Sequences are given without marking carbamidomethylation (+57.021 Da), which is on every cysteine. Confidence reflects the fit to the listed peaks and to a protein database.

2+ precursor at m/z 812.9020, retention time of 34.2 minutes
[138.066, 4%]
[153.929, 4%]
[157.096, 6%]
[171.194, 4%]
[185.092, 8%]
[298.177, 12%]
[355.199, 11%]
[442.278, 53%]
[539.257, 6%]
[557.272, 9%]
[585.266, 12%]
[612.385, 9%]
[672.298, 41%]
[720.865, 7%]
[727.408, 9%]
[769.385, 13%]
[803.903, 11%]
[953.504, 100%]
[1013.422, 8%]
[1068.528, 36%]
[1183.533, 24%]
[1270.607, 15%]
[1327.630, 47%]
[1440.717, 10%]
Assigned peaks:
442.278	y4
612.385	y6
727.408	y7
953.504	y9
1068.528	y10
1270.607	y11
1327.630	y12
1440.717	y13
720.865	y13(2+)
769.385	y14(2+)
185.092	b2
298.177	b3
355.199	b4
557.272	b5
672.298	b6
1013.422	b9
1183.533	b11
539.257	b5-H2O
157.096	a2
803.903	prec-H2O(2+)
585.266	int(PLGW(ox)D)
Best candidate: SPLGW(ox)DPEDAVPVAR (good, 90%)
Modifications: oxidation on W5
Elemental formula: C72H109N19O24
Monoisotopic mass: 1623.7893 Da
Error: +0.1 ppm
Bonds covered: 9 of 14
Protein: Enoyl-[acyl-carrier-protein] reductase [NADH] (inhA, A0A0D8FYU6)
Precursor neutral mass: 1623.789 Da
Order taken from the database: P7-E8, A10-V11, P12-R15

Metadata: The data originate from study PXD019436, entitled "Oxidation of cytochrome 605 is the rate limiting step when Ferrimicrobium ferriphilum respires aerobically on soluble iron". Material from Ferrimicrobium acidiphilum DSM 19497 was analysed. The sample: strain: DSM 19497; material: cells. Protease for the digest: trypsin. The instrument was Orbitrap Fusion, and the fragmentation method was HCD.